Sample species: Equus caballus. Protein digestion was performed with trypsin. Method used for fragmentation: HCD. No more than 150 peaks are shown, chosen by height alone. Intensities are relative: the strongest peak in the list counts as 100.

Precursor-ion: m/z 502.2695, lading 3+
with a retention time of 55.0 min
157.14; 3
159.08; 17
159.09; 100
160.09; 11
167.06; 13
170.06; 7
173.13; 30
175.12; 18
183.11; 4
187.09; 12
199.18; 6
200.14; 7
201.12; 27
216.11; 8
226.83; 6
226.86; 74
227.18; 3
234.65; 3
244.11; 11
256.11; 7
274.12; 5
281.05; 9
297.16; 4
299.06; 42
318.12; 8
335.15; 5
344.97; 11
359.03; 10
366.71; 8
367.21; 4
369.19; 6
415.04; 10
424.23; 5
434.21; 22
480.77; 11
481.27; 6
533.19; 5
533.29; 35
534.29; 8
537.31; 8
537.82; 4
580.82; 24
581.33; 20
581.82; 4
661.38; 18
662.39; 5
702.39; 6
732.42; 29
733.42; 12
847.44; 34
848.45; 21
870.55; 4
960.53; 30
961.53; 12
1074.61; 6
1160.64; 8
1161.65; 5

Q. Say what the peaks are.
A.
| m/z | ion |
|---|---|
| 175.12 | y(1) +R |
| 335.15 | y(2) +C[Carbamidomethyl] |
| 434.21 | y(3) +V |
| 533.29 | y(4) +V |
| 661.38 | y(5) +K |
| 732.42 | y(6) +A |
| 366.71 | y(6) 2+ |
| 847.44 | y(7) +D |
| 424.23 | y(7) 2+ |
| 960.53 | y(8) +L |
| 480.77 | y(8) 2+ |
| 537.31 | y(9) 2+ +L |
| 1160.64 | y(10) +S |
| 580.82 | y(10) 2+ |
| 159.08 | b(2) +TG |
| 318.12 | y(2)-NH3 |
| 173.13 | internal SL-CO |
| 183.11 | internal SL-H2O |
| 199.18 | internal LL-CO |
| 200.14 | internal AK |
| 201.12 | internal SL |
| 216.11 | internal GW-CO |
| 227.18 | internal LL |
| 244.11 | internal GW |
| 256.11 | internal WS-H2O |
| 274.12 | internal WS |
| 159.09 | W immonium |
| 160.09 | W immonium 13C |
| 367.21 | y(6) 2+ 13C |
| 481.27 | y(8) 2+ 13C |
| 534.29 | y(4) 13C |
| 537.82 | y(9) 2+ 13C |
| 581.33 | y(10) 2+ 13C |
| 733.42 | y(6) 13C |
| 848.45 | y(7) 13C |
| 961.53 | y(8) 13C |

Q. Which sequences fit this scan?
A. TGWSLLDAKVVC[Carbamidomethyl]R
Reliability: 99%